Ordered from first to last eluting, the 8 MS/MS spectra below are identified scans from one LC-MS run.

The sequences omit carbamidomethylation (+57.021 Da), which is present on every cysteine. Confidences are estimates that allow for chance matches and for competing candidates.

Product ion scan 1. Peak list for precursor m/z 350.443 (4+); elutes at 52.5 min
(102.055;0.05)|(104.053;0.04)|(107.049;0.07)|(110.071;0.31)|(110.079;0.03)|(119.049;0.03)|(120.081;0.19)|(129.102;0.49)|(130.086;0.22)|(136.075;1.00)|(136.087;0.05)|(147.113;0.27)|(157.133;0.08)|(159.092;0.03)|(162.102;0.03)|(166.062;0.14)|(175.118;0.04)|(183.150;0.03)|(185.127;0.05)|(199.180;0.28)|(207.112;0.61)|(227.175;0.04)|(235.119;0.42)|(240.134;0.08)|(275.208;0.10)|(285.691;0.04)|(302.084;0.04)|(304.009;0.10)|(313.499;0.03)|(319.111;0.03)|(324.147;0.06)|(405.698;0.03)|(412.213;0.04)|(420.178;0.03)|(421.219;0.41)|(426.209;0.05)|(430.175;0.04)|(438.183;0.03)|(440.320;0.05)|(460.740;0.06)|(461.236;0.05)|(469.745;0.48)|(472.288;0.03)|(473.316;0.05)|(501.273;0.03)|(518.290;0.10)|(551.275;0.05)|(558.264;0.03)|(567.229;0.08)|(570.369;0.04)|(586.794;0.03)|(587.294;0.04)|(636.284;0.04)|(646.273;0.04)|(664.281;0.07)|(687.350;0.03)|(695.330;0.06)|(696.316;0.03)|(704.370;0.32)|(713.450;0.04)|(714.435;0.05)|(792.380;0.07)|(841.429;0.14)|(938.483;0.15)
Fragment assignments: 102.055 E immonium; 110.071 H immonium; 129.102 y1-18; 130.086 y1-17; 136.075 Y immonium; 147.113 y1; 157.133 internal IA-28; 159.092 W immonium; 185.127 internal IA; 199.180 a2; 227.175 b2; 235.119 internal PH; 275.208 y2; 313.499 y7^3+; 324.147 internal HW; 412.213 y6-18^2+; 421.219 y6^2+; 460.740 y7-18^2+; 461.236 y7-17^2+; 469.745 y7^2+; 518.290 y4; 551.275 y8^2+; 558.264 internal WNEK; 567.229 internal HWNE; 586.794 y9^2+; 664.281 internal PHWNE; 687.350 y5-17; 704.370 y5; 792.380 internal PHWNEK; 841.429 y6; 938.483 y7
Plausible peptides:
1. LIAYPHWNEKK 99%

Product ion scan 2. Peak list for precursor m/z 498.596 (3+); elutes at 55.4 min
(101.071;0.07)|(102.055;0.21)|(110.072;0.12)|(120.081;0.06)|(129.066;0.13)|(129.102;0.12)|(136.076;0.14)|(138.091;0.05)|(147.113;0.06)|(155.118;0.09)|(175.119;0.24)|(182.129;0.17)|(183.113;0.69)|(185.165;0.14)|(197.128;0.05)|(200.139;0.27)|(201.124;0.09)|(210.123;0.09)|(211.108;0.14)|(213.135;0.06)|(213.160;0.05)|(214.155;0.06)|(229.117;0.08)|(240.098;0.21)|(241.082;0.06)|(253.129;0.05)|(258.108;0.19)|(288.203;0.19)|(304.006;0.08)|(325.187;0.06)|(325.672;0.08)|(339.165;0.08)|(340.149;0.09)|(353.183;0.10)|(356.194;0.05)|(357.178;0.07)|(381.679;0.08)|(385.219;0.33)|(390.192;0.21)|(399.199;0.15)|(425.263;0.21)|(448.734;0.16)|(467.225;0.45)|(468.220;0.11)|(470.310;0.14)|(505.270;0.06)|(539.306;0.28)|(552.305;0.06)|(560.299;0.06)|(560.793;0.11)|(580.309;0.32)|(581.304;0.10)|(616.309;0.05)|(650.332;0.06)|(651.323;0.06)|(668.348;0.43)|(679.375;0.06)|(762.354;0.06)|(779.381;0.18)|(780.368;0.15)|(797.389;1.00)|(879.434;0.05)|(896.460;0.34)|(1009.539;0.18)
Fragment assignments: 101.071 a1; 102.055 E immonium; 110.072 H immonium; 175.119 y1; 185.165 internal LV-28; 200.139 a2; 201.124 internal VE-28; 210.123 b2-18; 211.108 b2-17; 213.135 y3^2+; 213.160 internal LV; 229.117 internal VE; 240.098 internal EQ-18; 258.108 internal EQ; 288.203 y2; 325.672 y5-18^2+; 339.165 b3-18; 340.149 b3-17; 357.178 b3; 390.192 y6-18^2+; 399.199 y6^2+; 425.263 y3; 448.734 y7^2+; 467.225 b4-18; 505.270 y8^2+; 539.306 y4; 560.299 y9-18^2+; 560.793 y9-17^2+; 580.309 b5-18; 650.332 y5-18; 651.323 y5-17; 668.348 y5; 679.375 b6-18; 779.381 y6-18; 780.368 y6-17; 797.389 y6; 879.434 y7-17; 896.460 y7; 1009.539 y8
Plausible peptides:
1. QVEQLVEENHLR 98%

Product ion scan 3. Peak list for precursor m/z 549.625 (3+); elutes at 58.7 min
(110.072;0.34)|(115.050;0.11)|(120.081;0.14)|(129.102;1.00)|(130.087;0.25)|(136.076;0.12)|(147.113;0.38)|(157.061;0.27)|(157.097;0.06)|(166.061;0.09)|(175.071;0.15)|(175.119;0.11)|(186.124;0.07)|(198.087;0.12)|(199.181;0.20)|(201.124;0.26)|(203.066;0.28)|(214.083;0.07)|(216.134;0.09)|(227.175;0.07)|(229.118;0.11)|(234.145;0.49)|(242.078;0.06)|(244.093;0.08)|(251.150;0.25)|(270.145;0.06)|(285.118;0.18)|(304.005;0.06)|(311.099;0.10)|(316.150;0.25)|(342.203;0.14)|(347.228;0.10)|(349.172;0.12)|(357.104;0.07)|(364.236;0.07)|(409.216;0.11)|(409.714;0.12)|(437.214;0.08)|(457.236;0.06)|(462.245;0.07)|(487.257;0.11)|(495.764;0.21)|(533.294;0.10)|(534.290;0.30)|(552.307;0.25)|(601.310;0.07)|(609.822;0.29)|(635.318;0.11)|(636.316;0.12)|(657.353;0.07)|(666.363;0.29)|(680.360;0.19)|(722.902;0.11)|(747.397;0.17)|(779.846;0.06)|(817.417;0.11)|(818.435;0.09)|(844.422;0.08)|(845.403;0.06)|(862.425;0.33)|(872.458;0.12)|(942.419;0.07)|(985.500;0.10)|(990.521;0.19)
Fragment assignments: 129.102 y1-18; 130.087 y1-17; 147.113 y1; 157.097 internal VG; 175.071 a2; 186.124 internal GK; 199.181 internal LL-28; 201.124 internal DL-28; 203.066 b2; 216.134 y2-18; 227.175 internal LL; 229.118 internal DL; 234.145 y2; 316.150 b3; 342.203 internal DLL; 349.172 y3; 487.257 y9-17^2+; 495.764 y9^2+; 534.290 y5; 552.307 y10^2+; 601.310 y11-17^2+; 609.822 y11^2+; 657.353 b6; 666.363 y12^2+; 722.902 y13^2+; 747.397 y7; 844.422 y8-18; 845.403 y8-17; 862.425 y8; 990.521 y9
Plausible peptides:
1. SDLLDIKDNVGKDSK 99%

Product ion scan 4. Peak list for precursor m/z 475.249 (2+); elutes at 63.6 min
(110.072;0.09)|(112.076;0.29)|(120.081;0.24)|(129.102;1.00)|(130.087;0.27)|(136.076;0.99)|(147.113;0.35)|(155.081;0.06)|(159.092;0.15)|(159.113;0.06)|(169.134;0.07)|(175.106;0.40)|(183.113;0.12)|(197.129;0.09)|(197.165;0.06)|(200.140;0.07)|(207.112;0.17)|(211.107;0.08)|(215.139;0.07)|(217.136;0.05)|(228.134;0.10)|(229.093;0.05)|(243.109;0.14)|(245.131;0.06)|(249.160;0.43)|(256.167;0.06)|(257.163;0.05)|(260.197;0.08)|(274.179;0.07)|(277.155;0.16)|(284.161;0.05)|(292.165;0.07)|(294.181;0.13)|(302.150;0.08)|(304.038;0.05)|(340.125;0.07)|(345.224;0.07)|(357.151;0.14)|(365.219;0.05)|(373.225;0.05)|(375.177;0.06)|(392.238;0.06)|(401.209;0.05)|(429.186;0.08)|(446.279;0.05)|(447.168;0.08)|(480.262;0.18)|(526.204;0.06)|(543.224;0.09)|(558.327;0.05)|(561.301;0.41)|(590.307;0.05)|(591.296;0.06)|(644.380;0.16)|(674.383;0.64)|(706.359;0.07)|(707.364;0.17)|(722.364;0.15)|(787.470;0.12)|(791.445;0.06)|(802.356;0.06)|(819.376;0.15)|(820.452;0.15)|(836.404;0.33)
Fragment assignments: 120.081 F immonium; 129.102 y1-18; 130.087 y1-17; 147.113 y1; 159.092 W immonium; 200.140 a2; 211.107 b2-17; 228.134 b2; 277.155 y2-17; 294.181 y2; 357.151 internal NNQ; 429.186 internal NQW; 480.262 y3; 590.307 y4-18; 591.296 y4-17; 722.364 y5; 819.376 y6-17; 836.404 y6
Plausible peptides:
1. INNQWFK 99%

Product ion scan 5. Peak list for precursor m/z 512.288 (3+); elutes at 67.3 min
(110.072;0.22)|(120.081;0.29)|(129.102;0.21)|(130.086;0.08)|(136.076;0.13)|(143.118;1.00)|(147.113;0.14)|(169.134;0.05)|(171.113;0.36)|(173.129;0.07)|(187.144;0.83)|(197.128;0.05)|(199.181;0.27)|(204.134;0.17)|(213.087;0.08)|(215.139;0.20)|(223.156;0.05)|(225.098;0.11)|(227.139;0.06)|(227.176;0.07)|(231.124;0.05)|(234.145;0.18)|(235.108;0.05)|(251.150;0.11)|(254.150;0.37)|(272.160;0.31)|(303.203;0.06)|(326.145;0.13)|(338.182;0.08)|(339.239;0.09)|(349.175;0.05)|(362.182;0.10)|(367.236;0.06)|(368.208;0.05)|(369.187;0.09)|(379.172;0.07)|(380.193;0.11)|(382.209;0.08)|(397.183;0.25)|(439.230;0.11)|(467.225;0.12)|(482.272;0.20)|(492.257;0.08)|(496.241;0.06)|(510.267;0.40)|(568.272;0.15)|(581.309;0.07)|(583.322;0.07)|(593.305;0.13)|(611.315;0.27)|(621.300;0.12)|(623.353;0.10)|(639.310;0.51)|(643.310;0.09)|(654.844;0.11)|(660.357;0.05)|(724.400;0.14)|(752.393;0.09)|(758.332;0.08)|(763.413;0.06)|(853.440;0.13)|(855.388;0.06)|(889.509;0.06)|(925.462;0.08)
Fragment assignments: 120.081 F immonium; 129.102 y1-18; 130.086 y1-17; 147.113 y1; 199.181 a2; 204.134 y2; 227.176 b2; 303.203 y3; 581.309 y11^2+; 654.844 y12^2+; 660.357 y6
Plausible peptides:
1. LLFSNATKEEVVGK 90%
Apparently also in the isolation window: DKHLNAPDFFDSK (3+, m/z 511.92): 234.145 y2; 349.175 y3; 496.241 y4; 643.310 y5; 758.332 y6; 855.388 y7

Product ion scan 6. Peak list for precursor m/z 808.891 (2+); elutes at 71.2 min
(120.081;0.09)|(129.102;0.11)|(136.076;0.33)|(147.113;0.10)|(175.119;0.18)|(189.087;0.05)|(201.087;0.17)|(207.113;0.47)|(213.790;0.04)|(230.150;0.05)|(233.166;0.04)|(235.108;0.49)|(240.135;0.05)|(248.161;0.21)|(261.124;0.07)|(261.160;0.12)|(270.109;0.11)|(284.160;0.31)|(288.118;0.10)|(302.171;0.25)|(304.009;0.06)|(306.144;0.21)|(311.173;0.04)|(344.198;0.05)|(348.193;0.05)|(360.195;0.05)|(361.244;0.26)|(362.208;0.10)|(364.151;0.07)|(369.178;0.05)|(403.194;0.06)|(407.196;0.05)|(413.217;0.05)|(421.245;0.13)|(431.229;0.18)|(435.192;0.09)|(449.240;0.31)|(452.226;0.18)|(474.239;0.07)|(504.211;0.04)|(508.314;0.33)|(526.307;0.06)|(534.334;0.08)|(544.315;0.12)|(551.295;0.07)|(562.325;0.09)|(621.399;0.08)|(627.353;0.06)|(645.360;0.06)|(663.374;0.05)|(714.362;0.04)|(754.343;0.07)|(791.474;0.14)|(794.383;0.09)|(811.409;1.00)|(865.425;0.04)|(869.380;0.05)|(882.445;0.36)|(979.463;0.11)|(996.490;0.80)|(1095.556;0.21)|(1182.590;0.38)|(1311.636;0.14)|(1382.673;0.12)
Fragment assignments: 136.076 Y immonium; 175.119 y1; 201.087 internal AE; 207.113 a2; 235.108 b2; 261.124 internal PY; 270.109 internal AES-18; 288.118 internal AES; 306.144 b3; 360.195 internal PYV; 364.151 internal YAE; 407.196 a4; 431.229 internal APYV; 435.192 b4; 452.226 y3; 504.211 b5-18; 551.295 y4; 714.362 y5; 794.383 y6-17; 811.409 y6; 865.425 y7-17; 882.445 y7; 979.463 y8-17; 996.490 y8; 1095.556 y9; 1182.590 y10; 1311.636 y11; 1382.673 y12
Plausible peptides:
1. AYAESVNAPYVNYR 99%

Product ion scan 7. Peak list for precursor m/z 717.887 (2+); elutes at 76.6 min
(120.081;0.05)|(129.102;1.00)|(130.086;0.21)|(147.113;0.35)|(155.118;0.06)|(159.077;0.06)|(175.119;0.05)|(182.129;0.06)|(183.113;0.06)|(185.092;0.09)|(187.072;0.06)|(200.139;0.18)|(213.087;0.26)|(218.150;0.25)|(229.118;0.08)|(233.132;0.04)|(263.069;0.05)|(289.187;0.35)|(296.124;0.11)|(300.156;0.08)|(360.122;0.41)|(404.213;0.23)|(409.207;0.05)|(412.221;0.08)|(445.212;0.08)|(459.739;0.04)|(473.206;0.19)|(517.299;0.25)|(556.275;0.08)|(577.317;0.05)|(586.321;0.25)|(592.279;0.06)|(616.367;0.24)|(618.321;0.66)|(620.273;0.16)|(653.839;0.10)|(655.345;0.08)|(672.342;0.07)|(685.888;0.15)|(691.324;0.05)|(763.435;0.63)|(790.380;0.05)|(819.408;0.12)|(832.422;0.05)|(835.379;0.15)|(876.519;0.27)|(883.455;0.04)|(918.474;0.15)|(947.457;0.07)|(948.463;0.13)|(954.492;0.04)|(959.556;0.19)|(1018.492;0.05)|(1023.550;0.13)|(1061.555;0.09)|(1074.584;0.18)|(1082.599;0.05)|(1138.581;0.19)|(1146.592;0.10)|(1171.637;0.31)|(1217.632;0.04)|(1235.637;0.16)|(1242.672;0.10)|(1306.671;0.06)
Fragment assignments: 120.081 F immonium; 129.102 y1-18; 130.086 y1-17; 147.113 y1; 159.077 internal DA-28; 182.129 b2-18; 183.113 b2-17; 185.092 internal PD-28; 187.072 internal DA; 200.139 b2; 213.087 internal PD; 218.150 y2; 229.118 internal ID; 263.069 internal DM(+15.99); 289.187 y3; 300.156 internal IDA; 360.122 internal PDM(+15.99); 404.213 y4; 412.221 b4; 459.739 b8^2+; 473.206 internal PDM(+15.99)I; 517.299 y5; 586.321 y11-64^2+; 616.367 y6; 618.321 y11^2+; 620.273 internal PDM(+15.99)IF; 653.839 y12^2+; 672.342 b6; 685.888 prec-64^2+; 763.435 y7; 819.408 b7; 876.519 y8; 918.474 b8; 959.556 y9-64; 1023.550 y9; 1074.584 y10-64; 1138.581 y10; 1146.592 b10; 1171.637 y11-64; 1217.632 b11; 1235.637 y11; 1242.672 y12-64; 1306.671 y12
Plausible peptides:
1. KAPDM(+15.99)IFVIDAAK 99%

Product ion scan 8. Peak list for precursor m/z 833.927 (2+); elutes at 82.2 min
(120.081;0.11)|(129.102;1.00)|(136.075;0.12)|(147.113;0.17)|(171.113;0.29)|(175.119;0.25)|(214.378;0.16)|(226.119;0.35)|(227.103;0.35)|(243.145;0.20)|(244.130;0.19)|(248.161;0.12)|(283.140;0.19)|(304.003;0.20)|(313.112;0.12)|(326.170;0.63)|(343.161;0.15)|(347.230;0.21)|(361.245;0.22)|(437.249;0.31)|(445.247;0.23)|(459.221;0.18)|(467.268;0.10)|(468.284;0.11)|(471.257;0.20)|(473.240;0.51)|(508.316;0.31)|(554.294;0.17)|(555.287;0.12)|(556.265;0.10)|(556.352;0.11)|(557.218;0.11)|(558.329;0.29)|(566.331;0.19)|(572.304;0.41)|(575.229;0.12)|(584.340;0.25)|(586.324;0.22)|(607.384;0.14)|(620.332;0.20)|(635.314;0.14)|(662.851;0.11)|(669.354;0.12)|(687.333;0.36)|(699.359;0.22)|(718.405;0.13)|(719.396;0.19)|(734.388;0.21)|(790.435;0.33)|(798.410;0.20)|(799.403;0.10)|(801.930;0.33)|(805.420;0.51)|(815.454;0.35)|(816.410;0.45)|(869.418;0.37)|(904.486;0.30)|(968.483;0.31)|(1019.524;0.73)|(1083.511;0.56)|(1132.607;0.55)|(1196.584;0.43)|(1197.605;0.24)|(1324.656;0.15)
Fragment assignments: 136.075 Y immonium; 171.113 b2; 175.119 y1; 343.161 b4; 437.249 y3; 471.257 b5; 566.331 b6-18; 584.340 b6; 635.314 y5-64; 662.851 y11^2+; 699.359 b7; 734.388 y6-64; 801.930 prec-64^2+; 805.420 y7-64; 869.418 y7; 904.486 y8-64; 968.483 y8; 1083.511 y9; 1196.584 y10
Plausible peptides:
1. VAGDKLDVAVM(+15.99)DYVR 99%

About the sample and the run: Sample from Helicobacter cinaedi CCUG 18818 = ATCC BAA-847. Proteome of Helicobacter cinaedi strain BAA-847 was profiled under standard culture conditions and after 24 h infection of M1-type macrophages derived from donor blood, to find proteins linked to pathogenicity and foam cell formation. Recorded for this sample: strain: ATCC BAA-847. Proteolysis: trypsin. Source instrument: Q Exactive HF.